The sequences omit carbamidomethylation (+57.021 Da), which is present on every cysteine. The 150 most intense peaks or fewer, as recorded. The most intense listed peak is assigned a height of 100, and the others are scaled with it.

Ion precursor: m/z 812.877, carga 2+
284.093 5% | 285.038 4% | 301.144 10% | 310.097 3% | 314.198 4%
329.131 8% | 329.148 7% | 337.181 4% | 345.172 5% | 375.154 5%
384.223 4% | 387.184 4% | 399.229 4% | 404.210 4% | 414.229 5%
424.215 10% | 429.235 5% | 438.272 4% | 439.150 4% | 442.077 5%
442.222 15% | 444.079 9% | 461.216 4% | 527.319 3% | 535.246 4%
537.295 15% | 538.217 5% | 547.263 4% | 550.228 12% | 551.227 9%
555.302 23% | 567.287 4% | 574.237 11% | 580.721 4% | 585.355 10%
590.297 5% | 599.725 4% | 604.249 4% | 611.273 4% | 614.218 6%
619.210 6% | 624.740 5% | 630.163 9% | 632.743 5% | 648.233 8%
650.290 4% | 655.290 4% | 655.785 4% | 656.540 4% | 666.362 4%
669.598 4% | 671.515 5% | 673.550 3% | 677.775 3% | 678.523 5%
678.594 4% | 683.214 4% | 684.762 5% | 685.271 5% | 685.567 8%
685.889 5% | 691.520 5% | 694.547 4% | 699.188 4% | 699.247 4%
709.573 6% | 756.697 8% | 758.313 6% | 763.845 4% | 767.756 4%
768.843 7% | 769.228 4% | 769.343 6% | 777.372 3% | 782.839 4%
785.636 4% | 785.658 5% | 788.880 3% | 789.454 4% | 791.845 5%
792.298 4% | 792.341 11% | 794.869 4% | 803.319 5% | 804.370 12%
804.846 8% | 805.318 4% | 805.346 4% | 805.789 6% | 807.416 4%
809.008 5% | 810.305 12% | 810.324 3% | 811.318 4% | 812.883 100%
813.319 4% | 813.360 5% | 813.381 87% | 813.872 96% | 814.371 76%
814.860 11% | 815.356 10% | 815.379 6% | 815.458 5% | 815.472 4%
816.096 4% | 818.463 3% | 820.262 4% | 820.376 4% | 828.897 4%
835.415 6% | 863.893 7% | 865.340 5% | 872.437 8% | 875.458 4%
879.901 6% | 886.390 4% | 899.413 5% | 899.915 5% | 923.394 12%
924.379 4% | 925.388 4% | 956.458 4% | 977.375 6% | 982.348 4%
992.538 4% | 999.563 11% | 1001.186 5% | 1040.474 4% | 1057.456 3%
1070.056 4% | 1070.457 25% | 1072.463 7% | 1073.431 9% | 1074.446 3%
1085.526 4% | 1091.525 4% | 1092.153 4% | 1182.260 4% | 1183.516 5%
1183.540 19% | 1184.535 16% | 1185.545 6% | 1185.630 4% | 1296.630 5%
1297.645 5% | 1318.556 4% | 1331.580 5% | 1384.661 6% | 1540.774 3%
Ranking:
1) PGSSILFLCDMQEK - near certain, 99%
Monoisotopic mass: 1623.7637 Da | Bond coverage: 8 of 13 | Specificity: one end was not made by the enzyme
Fragment assignments: b4 at 329.15, y3-NH3 at 387.18, y3 at 404.21, b5-H2O at 424.22, b5 at 442.22, a6 at 527.32, y4 at 535.25, b6-H2O at 537.30, b6 at 555.30, y5 at 650.29, y6-H2O at 792.30, prec-NH3 2+ at 804.37, y6 at 810.31, prec 2+ at 812.88, prec 2+ isotope at 813.38, b8 at 815.47, y7 at 923.39, y8 at 1070.46, y9 at 1183.54, y9 isotope at 1184.54, y9 2nd isotope at 1185.55, y10 at 1296.63, b12-H2O at 1331.58

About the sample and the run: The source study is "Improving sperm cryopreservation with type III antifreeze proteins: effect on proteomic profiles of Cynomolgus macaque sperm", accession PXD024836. Digestion protease: trypsin. Instrument for these spectra: timsTOF Pro.